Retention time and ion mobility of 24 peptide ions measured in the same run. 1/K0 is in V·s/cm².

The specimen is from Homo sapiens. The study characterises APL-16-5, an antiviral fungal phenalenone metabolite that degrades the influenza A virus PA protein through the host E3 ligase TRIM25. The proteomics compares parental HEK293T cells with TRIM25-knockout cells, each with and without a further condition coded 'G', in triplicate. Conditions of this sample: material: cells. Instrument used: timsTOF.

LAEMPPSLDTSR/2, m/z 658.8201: 23.4 min, 1/K0 0.936
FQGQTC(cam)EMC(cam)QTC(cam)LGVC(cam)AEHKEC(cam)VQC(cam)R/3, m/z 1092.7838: 27.8 min, 1/K0 1.239
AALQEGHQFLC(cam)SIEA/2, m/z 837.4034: 55.3 min, 1/K0 1.083
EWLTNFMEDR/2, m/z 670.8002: 67.3 min, 1/K0 0.977
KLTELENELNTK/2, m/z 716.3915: 29.4 min, 1/K0 1.030
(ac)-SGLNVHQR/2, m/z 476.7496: 8.0 min, 1/K0 0.855
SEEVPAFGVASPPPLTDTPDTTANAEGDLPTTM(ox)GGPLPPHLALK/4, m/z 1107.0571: 79.6 min, 1/K0 1.067
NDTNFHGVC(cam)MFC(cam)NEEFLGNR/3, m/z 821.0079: 58.6 min, 1/K0 0.935
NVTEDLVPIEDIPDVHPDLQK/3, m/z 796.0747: 69.2 min, 1/K0 0.920
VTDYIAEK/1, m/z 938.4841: 26.5 min, 1/K0 1.212
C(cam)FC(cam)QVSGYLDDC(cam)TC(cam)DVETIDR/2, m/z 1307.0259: 58.0 min, 1/K0 1.326
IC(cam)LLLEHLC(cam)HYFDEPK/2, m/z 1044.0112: 69.0 min, 1/K0 1.320
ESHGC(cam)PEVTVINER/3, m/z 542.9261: 22.0 min, 1/K0 0.798
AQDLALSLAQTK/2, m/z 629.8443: 42.1 min, 1/K0 0.957
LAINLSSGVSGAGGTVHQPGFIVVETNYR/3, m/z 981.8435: 67.2 min, 1/K0 1.093
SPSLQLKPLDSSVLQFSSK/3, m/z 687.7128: 63.9 min, 1/K0 0.872
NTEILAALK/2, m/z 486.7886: 44.0 min, 1/K0 0.845
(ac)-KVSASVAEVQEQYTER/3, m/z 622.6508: 32.8 min, 1/K0 0.880
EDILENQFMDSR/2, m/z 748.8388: 51.6 min, 1/K0 1.019
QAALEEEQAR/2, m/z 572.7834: 9.9 min, 1/K0 0.890
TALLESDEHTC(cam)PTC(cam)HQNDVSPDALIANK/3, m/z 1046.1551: 41.1 min, 1/K0 1.081
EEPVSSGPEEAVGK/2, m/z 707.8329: 17.2 min, 1/K0 0.977
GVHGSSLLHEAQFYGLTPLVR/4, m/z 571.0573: 62.2 min, 1/K0 0.870
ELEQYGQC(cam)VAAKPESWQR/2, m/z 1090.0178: 34.3 min, 1/K0 1.205